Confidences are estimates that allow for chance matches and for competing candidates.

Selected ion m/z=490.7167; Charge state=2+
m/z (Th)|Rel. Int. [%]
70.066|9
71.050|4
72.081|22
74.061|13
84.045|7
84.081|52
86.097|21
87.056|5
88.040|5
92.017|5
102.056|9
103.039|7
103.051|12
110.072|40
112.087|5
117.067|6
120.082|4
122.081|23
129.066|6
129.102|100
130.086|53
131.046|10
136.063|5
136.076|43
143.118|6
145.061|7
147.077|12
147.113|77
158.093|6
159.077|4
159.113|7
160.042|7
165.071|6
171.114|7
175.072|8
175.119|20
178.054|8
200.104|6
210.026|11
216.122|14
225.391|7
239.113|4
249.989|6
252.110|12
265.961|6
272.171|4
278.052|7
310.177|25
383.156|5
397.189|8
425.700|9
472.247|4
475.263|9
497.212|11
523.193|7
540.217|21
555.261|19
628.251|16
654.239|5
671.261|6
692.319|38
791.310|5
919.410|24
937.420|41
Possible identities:
- [Carbamyl]-SGTHNMYK [moderate]
Neutral mass: 979.419 Da
Fragment annotation: 147.113 = y1, 310.177 = y2, 555.261 = y4, 692.319 = y5, 397.189 = y6^2+, 425.700 = y7^2+, 131.046 = b1, 540.217 = b5, 671.261 = b6, 129.102 = y1-H2O, 130.086 = y1-NH3, 523.193 = b5-NH3, 654.239 = b6-NH3, 103.051 = a1, 74.061 = imm(T), 84.081 = imm(K-NH3), 87.056 = imm(N), 110.072 = imm(H), 136.076 = imm(Y)

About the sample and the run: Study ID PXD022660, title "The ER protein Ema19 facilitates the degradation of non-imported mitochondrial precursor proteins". The study covers Chlamydomonas reinhardtii and Saccharomyces cerevisiae. Sample conditions: material: cell lysate; medium: full medium with 2% glucose; extract: GFP-Trap co-immunoprecipitation, on-bead tryptic digest. Proteolytic enzyme: trypsin. The experiment used Q Exactive HF as its mass spectrometer. These are deconvoluted peaks, so an ion of higher charge, the precursor included, can appear at its 1+ m/z.